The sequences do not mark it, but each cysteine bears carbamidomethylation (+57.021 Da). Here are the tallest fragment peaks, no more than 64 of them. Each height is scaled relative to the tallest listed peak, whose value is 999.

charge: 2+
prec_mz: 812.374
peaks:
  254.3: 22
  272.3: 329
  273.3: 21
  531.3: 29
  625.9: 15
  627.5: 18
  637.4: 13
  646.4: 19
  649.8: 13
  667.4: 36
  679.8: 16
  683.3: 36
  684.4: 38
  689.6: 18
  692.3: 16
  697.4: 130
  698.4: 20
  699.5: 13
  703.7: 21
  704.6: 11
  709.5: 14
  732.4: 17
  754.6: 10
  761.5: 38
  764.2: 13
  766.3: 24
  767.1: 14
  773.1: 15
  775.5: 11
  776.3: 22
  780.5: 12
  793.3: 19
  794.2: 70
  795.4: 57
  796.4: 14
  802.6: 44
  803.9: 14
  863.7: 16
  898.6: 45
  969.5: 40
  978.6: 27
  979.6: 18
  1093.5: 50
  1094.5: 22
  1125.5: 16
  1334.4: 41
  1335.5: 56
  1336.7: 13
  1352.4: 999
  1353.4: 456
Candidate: LNEQGLAHDDGSDPR
Estimated confidence: 99%
Monoisotopic mass: 1622.7285 Da; Matched intensity: 70%; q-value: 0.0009; Protein match: Glycoside hydrolase family 32 protein (M408DRAFT_119217, A0A0C2WTK1); Protein positions: 309-323; Neutral mass: 1622.733 Da
Fragment annotation: 272.3 y2 | 531.3 y5 | 761.5 y7 | 898.6 y8 | 969.5 y9 | 978.6 b9 | 1093.5 b10 | 1352.4 b13 | 254.3 y2-H2O | 1335.5 b13-NH3 | 979.6 b9 13C | 1094.5 b10 13C | 1353.4 b13 13C

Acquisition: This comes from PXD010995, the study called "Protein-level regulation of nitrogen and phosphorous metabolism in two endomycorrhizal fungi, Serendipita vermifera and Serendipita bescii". The specimen is from Serendipita vermifera MAFF 305830. Sample conditions: method: 2D LC-MS/MS, LTQ Orbitrap. The protein sample was treated with trypsin for digestion. The fragment scans are low resolution (about ±0.5 m/z).